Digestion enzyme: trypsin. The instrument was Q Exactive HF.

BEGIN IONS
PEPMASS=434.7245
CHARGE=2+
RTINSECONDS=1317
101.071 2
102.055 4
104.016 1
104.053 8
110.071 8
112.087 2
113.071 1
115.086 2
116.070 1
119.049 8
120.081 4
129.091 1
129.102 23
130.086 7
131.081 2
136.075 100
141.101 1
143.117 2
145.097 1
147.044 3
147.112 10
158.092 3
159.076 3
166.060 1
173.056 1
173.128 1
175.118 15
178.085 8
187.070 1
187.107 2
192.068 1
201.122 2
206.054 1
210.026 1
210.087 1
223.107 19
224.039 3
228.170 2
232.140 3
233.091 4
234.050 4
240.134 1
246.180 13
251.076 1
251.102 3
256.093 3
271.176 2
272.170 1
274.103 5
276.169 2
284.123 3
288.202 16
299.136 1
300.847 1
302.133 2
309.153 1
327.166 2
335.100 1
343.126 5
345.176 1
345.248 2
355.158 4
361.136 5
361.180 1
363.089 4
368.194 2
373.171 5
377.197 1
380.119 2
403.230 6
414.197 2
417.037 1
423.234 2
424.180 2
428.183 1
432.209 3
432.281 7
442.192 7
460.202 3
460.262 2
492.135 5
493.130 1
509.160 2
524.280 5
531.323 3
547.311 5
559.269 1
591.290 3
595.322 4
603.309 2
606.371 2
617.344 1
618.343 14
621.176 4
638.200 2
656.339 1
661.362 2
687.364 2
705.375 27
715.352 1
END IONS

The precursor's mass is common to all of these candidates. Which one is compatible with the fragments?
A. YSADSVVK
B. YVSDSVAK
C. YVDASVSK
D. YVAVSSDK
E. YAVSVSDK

A, namely YSADSVVK. How many b and y ions does each candidate match? 8 for A, 2 for B, 2 for C, 2 for D and 2 for E.

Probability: 99%
What each peak is: 129.102 = y1-H2O+, 130.086 = y1-NH3+, 131.081 = int(SA-CO), 136.075 = immonium Y, 147.112 = y1+, 159.076 = int(SA), 187.070 = int(AD), 187.107 = int(SV), 223.107 = a2+, 228.170 = y2-H2O+, 233.091 = b2-H2O+, 246.180 = y2+, 251.102 = b2+, 256.093 = int(SAD-H2O), 274.103 = int(SAD), 284.123 = int(DSV-H2O), 302.133 = int(DSV), 345.248 = y3+, 361.136 = int(SADS), 373.171 = int(ADSV), 432.281 = y4+, 547.311 = y5+, 618.343 = y6+, 687.364 = y7-H2O+, 705.375 = y7+